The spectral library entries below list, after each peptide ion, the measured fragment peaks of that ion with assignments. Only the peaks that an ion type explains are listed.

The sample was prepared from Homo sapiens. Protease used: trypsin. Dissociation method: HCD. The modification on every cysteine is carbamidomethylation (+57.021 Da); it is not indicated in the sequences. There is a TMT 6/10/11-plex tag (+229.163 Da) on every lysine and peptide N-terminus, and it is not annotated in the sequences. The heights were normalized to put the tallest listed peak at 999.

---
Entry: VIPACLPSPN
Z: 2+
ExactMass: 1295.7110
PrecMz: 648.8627
mz_array: [133.043, 133.061, 157.097, 167.081, 169.097, 185.092, 212.103, 213.087, 230.114, 230.170, 301.244, 317.146, 329.128, 329.239, 396.187, 414.194, 414.328, 442.214, 442.323, 539.375, 582.417, 610.413, 742.448, 770.443, 855.532, 883.527]
intensity_array: [98, 86, 72, 66, 16, 79, 14, 136, 999, 162, 91, 75, 67, 370, 17, 32, 63, 41, 601, 17, 37, 204, 181, 392, 73, 137]
ann: ["immonium C(cam)", "y1+", "internal-PS-CO", "internal-PS-H2O", "internal-PA", "internal-PS", "y2-H2O+", "y2-NH3+", "y2+", "cleaved tag", "a1+", "y3+", "internal-PAC", "b1+", "y4-H2O+", "y4+", "a2+", "internal-IPAC", "b2+", "b3+", "a4+", "b4+", "a5+", "b5+", "a6+", "b6+"]
Posterior probability: 99%

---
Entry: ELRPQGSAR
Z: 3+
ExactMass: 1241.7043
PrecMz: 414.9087
mz_array: [102.056, 112.087, 157.108, 158.092, 159.077, 175.119, 198.124, 226.119, 229.129, 230.170, 246.154, 270.192, 283.141, 331.218, 333.188, 359.212, 373.183, 390.209, 444.301, 472.297, 501.242, 518.268, 597.308, 598.293, 611.371, 615.320, 867.473]
intensity_array: [148, 589, 114, 433, 82, 840, 92, 373, 241, 607, 107, 124, 101, 509, 92, 999, 91, 444, 151, 307, 353, 269, 143, 105, 376, 782, 89]
ann: ["immonium E", "immonium R-NH3", "y1-H2O+", "y1-NH3+", "internal-SA", "y1+", "internal-PQ-CO", "internal-PQ", "y2-NH3+", "cleaved tag", "y2+", "internal-LR", "internal-PQG", "a1+", "y3+", "b1+", "y4-NH3+", "y4+", "a2+", "b2+", "y5-NH3+", "y5+", "y6-H2O+", "y6-NH3+", "b3-NH3+", "y6+", "y8-NH3+"]
Posterior probability: 99%

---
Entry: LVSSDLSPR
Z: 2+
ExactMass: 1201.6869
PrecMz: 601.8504
mz_array: [112.087, 158.092, 175.119, 230.170, 255.145, 272.171, 315.260, 342.177, 343.253, 442.321, 472.289, 731.413]
intensity_array: [54, 90, 316, 999, 198, 65, 74, 33, 136, 69, 213, 180]
ann: ["immonium R-NH3", "y1-NH3+", "y1+", "cleaved tag", "y2-NH3+", "y2+", "a1+", "y3-NH3+", "b1+", "b2+", "y4+", "b5+"]
Posterior probability: 99%

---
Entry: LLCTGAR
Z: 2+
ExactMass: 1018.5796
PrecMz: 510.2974
mz_array: [112.087, 133.043, 158.093, 175.119, 229.130, 230.114, 230.170, 246.156, 274.121, 286.152, 301.097, 303.178, 315.259, 319.107, 343.254, 387.200, 390.144, 404.226, 456.339, 547.230, 564.255, 588.375, 616.369, 677.341, 717.418, 774.441]
intensity_array: [153, 164, 403, 692, 73, 40, 999, 36, 87, 82, 55, 44, 154, 81, 420, 58, 46, 55, 295, 81, 44, 78, 117, 125, 39, 78]
ann: ["immonium R-NH3", "immonium C(cam)", "y1-NH3+", "y1+", "y2-NH3+", "internal-TGA", "cleaved tag", "y2+", "y5-NH3++", "y3-NH3+", "internal-CTG-H2O", "y3+", "a1+", "internal-CTG", "b1+", "y4-NH3+", "internal-CTGA", "y4+", "b2+", "y5-NH3+", "y5+", "a3+", "b3+", "y6+", "b4+", "b5+"]
Posterior probability: 99%